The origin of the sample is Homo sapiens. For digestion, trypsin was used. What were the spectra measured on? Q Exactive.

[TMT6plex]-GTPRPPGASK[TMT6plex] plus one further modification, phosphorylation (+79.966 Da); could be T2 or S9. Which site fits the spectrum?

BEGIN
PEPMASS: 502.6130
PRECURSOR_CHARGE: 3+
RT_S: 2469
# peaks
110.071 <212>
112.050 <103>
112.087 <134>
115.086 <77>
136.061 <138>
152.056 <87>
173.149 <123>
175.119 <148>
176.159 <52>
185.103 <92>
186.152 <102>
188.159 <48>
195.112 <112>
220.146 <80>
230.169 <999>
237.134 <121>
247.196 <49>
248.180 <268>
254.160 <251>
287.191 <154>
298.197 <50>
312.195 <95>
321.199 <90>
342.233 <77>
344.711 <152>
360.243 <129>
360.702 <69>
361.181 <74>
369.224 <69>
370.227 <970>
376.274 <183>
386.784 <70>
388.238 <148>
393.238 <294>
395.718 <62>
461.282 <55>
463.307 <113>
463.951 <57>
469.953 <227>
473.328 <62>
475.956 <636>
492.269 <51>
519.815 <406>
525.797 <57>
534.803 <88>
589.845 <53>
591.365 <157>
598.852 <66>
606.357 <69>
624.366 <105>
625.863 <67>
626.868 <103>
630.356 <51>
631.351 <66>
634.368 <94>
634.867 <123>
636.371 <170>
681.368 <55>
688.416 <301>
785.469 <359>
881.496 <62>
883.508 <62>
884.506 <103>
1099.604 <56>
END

Looking at y8^2 at 519.815, y5 at 688.416 and y6 at 785.469, the match is with T2, not with S9. T2 is the site: [TMT6plex]-GT[Phospho]PRPPGASK[TMT6plex].

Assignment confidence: 0.99
Peak assignments:
- imm(R-NH3), 112.087
- tag ion, 230.169
- b1, 287.191
- b4-H3PO4^2, 312.195
- y5^2, 344.711
- b4^2, 361.181
- b2-H3PO4, 370.227
- y1, 376.274
- y6^2, 393.238
- y2, 463.307
- precursor-H3PO4^3, 469.953
- y8^2, 519.815
- y4, 591.365
- y5, 688.416
- y6, 785.469